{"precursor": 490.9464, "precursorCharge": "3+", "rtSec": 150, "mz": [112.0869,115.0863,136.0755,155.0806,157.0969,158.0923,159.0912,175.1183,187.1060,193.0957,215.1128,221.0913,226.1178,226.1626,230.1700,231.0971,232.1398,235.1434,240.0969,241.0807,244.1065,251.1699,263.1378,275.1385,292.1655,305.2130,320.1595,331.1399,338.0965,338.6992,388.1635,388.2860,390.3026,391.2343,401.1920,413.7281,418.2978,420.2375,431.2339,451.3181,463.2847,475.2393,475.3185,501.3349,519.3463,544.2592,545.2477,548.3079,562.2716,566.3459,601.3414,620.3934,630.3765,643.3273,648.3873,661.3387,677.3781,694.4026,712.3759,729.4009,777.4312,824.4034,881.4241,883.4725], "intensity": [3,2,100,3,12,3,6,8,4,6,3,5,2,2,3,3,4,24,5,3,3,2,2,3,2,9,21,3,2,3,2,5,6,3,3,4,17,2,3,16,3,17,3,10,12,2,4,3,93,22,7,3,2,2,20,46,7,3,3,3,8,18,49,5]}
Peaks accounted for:
451.32: y1 +K(tmtpro)
226.16: y1²⁺
566.35: y2 +D
694.40: y3 +Q
418.30: b1 +(tmtpro)-I
519.35: b2 +T
648.39: b3 +E
777.43: b4 +E
677.38: y3-NH3
338.70: y3-H2O²⁺
501.33: b2-H2O
630.38: b3-H2O
390.30: a1
620.39: a3
305.21: cleaved tag
Best hit: (tmtpro)-ITEEQDK(tmtpro) - 0.99
Formula: C51[13C]14H109N11[15N]4O22 | Calculated monoisotopic mass: 1469.8223 Da | Precursor error: -3.3 ppm | Explained intensity: 21% | Backbone bonds with an ion: 6 of 6 | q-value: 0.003 | Protein: Protein AHNAK2 (AHNAK2, Q8IVF2) | Position in protein: 565-571 | Neutral mass: 1469.817 Da

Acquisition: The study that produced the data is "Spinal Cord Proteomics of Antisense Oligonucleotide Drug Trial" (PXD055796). Taxonomy: Homo sapiens. The sample: run type: fraction series; material: spinal cord tissue; extract: high-pH reversed-phase peptide fraction; fraction: 55. Enzymatic digestion was performed using trypsin. Mass spectrometer Orbitrap Astral, fragmentation HCD.